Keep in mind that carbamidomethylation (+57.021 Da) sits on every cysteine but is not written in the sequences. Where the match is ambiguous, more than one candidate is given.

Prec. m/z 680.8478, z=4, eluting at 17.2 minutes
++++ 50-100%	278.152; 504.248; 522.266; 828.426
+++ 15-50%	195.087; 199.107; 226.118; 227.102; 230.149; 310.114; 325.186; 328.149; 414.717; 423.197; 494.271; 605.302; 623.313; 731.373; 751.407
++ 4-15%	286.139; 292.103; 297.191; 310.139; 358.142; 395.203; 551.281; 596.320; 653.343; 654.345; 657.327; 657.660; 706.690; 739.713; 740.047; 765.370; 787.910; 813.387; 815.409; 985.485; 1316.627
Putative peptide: HGDLVTKPETLNVTSYHPGAVPEMK
Assignment confidence: 99%
Elemental formula: C120H190N32O38S
Calculated monoisotopic mass: 2719.3640 Da
Error: -0.7 ppm
Bond coverage: 14 of 24
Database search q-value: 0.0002
Residues the ladder does not order: H1-G2, P8-L11, T14-H17, G19-A20, P22-E23, M24-K25
Interpreted peaks: 504.25: y4+, 828.43: y8+, 278.15: y2+, 522.27: b5+, 227.10: PE internal, 423.20: b4+, 310.11: b3+, 414.72: y8++, 195.09: b2+, 623.31: b6+, 605.30: b6-H2O+, 731.37: y7+, 751.41: b7+, 230.15: TK internal, 328.15: PET internal, 199.11: PE-CO internal, 494.27: a5+, 226.12: PGA internal, 325.19: PGAV internal, 985.49: y18++, 740.05: b21+++ iso1, 395.20: a4+, 358.14: PEM internal, 657.66: y18+++ iso1, 551.28: PGAVPE internal, 654.35: PETLNV internal, 1316.63: y12+, 310.14: PET-H2O internal, 292.10: b3-H2O+, 286.14: GDL internal, 787.91: b15-H2O++, 706.69: b20+++, 739.71: b21+++, 653.34: b12++, 657.33: y18+++, 596.32: b11++, 765.37: y14++

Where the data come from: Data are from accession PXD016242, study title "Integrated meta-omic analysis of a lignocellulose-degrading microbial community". The sample: organism: SEM1b microbial consortium (Ruminiclostridium thermocellum, Coprothermobacter proteolyticus, Methanothermobacter thermautotrophicus and others); material: cells from culture; medium: spruce cellulose medium; time: 18 h. Digestion protease: trypsin. Instrument = Q Exactive; fragmentation = HCD.